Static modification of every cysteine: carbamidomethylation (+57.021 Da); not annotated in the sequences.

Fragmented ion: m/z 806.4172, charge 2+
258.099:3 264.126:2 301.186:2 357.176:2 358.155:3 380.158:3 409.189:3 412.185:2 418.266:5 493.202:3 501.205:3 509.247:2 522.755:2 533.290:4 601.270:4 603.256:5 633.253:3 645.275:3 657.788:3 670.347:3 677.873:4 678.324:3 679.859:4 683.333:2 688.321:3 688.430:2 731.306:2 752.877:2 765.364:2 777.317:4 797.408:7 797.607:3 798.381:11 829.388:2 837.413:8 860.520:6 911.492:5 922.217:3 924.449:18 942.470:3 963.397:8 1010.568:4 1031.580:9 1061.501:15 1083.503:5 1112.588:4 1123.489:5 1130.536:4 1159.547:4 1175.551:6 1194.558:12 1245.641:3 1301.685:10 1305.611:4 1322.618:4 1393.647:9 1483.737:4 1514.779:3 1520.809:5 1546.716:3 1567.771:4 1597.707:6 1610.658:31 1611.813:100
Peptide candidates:
1. PCKDTVQIHDITGK, probability 90%
PTMs: only the fixed ones
Species: Homo sapiens
Measured neutral mass: 1610.820 Da
Fragment matches:
1611.813: prec+
924.449: b8-H2O+
1061.501: b9-H2O+
1194.558: b10+
797.408: prec-H2O++
911.492: y8+
418.266: y4+
1010.568: y9+
533.290: y5+
677.873: y12++
670.347: y6+
942.470: b8+
1514.779: y13+
501.205: b4+
829.388: b7+

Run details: The sample analysed here came from Homo sapiens. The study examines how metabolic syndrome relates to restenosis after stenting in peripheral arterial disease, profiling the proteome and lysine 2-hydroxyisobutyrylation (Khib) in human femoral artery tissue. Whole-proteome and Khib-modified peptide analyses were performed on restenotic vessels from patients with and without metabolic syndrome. Protease for the digest: trypsin. MS used: timsTOF Pro. The software merged each recognised isotope cluster into one peak at charge 1.